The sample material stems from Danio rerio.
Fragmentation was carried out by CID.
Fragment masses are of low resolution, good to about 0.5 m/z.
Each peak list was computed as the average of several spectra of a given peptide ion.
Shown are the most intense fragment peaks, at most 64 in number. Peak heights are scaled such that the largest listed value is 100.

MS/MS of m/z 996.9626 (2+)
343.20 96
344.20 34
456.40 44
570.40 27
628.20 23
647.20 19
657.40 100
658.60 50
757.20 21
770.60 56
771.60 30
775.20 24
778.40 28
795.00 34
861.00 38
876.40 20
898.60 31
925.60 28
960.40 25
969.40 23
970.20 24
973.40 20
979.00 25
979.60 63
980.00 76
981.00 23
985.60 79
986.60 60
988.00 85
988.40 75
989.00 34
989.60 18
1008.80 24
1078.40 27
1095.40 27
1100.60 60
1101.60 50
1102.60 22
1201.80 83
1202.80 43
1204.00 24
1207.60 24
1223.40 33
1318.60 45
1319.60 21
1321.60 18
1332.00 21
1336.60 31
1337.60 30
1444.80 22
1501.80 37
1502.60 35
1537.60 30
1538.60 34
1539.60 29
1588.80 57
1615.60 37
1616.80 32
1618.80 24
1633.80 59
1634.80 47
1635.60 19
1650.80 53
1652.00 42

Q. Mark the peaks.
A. 343.20 -> y3 +PVK, 456.40 -> y4 +L, 570.40 -> y5 +N, 657.40 -> y6 +S, 770.60 -> y7 +L, 898.60 -> y8 +Q, 985.60 -> y9 +S, 1100.60 -> y10 +D, 1201.80 -> y11 +T, 1444.80 -> y13 +NE, 1501.80 -> y14 +G, 1588.80 -> y15 +S, 795.00 -> y15 2+, 1095.40 -> b11, 1223.40 -> b12 +Q, 1336.60 -> b13 +L, 1537.60 -> b15 +SN, 1650.80 -> b16 +L, 775.20 -> b8-NH3, 876.40 -> b9-NH3, 1078.40 -> b11-NH3, 1318.60 -> b13-H2O, 988.00 -> prec-H2O 2+, 658.60 -> y6 isotope, 771.60 -> y7 isotope, 986.60 -> y9 isotope, 1101.60 -> y10 isotope, 1202.80 -> y11 isotope, 1319.60 -> b13-H2O isotope, 1337.60 -> b13 isotope, 1538.60 -> b15 isotope, 1652.00 -> b16 isotope

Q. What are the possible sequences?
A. GSEMSGNETDSQLSNLPVK (prob. 99%)

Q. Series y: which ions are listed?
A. y3, y4, y5, y6, y7, y8, y9, y10, y11, y13, y14 and y15.

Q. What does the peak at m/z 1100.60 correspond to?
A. m/z 1100.60 is labelled y10, which refers to the last 10 residues (DSQLSNLPVK), charge 1+.